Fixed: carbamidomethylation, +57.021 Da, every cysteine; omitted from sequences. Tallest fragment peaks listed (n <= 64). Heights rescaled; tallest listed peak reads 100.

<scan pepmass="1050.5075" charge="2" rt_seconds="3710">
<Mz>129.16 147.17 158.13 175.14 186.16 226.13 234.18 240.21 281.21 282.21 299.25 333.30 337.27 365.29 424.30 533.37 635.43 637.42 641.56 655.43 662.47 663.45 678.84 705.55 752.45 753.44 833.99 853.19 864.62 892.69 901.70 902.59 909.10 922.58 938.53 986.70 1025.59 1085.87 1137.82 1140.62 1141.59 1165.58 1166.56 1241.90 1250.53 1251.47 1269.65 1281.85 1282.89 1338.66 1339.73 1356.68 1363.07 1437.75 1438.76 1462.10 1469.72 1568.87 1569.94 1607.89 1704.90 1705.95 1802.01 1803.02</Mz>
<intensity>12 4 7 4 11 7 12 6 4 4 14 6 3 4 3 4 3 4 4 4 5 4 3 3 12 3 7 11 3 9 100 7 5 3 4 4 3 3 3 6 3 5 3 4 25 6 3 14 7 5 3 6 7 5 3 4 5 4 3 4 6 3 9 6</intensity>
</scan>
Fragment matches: 147.17 [y1], 234.18 [y2], 333.30 [y3], 662.47 [y6], 864.62 [y8], 1165.58 [y11], 1437.75 [y14], 1607.89 [y16], 1704.90 [y17], 853.19 [y17^2+], 1802.01 [y18], 901.70 [y18^2+], 186.16 [b2], 299.25 [b3], 663.45 [b7], 1438.76 [b15], 129.16 [y1-18], 892.69 [y18-18^2+], 281.21 [b3-18], 282.21 [b3-17], 158.13 [a2], 635.43 [a7], 1166.56 [y11 isotope], 1705.95 [y17 isotope], 1803.02 [y18 isotope]
Peptide: NALPPGLGSQN(deam)GESDESLVSK [0.90]
Formula: C87H142N24O36
Error: -0.7 ppm
Share of listed intensity explained: 55%
Backbone bonds with an ion: 11 of 20
From protein: Microneme protein MIC2 (MIC2, S8F9G8)
Observed mass: 2099.000 Da
Residues whose order the peaks leave open: N1-A2, G6-L7, G8-Q10, N11-E13, S14-D15, E16-L18

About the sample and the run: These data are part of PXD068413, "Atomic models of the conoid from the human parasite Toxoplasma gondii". Biological source: Toxoplasma gondii. Protease used: trypsin. Analysis was carried out on Orbitrap Eclipse. Fragments were measured at unit resolution, so match them within 0.5 m/z.